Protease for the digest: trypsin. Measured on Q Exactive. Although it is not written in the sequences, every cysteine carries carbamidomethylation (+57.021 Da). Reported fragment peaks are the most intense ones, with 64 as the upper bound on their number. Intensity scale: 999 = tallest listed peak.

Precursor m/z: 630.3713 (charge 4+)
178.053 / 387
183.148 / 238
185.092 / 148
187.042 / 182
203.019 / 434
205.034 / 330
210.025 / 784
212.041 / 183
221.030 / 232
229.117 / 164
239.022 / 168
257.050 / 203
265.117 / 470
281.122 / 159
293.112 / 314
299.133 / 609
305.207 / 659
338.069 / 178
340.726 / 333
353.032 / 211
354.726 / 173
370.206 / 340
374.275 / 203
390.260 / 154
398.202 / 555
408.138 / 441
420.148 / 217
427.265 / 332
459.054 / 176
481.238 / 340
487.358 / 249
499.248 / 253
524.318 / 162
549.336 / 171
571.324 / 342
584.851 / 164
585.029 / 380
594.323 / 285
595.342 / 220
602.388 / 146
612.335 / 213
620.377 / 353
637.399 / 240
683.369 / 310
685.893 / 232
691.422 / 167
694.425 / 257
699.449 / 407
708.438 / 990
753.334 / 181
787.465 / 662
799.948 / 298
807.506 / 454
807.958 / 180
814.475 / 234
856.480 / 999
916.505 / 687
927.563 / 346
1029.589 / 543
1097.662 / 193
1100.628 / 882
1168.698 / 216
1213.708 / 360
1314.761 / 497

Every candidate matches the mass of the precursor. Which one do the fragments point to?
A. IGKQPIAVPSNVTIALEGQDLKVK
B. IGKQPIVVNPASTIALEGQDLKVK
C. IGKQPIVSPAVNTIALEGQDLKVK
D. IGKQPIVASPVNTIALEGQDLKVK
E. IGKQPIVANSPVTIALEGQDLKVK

Answer: A

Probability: 0.99
Peak identities:
- int(PSN-H2O), 281.122
- int(PSN), 299.133
- b7++, 354.726
- y3, 374.275
- int(VPSN), 398.202
- b4, 427.265
- y4, 487.358
- int(PSNVT), 499.248
- b5, 524.318
- y16+++, 571.324
- y5, 602.388
- int(PSNVTI), 612.335
- b6-NH3, 620.377
- b6, 637.399
- b7, 708.438
- y7, 787.465
- b8, 807.506
- y15++, 807.958
- y16++, 856.480
- y8, 916.505
- y9, 1029.589
- y10, 1100.628
- y11, 1213.708
- y12, 1314.761